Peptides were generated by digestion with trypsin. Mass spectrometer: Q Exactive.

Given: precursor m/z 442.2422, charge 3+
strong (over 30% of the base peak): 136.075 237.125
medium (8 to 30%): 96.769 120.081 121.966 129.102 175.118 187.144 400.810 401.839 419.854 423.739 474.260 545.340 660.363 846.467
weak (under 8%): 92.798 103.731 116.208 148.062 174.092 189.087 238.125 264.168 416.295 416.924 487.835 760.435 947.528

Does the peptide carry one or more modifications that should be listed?
None to report.

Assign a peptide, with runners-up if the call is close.
1. TYLTSVDEKLR | 0.99

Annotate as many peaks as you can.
[(175.118, "y1"), (416.295, "y3"), (545.340, "y4"), (660.363, "y5"), (846.467, "y7"), (423.739, "y7^2"), (947.528, "y8"), (474.260, "y8^2"), (264.168, "y4-H2O^2"), (237.125, "a2"), (189.087, "int TS"), (136.075, "imm(Y)"), (238.125, "a2 isotope")]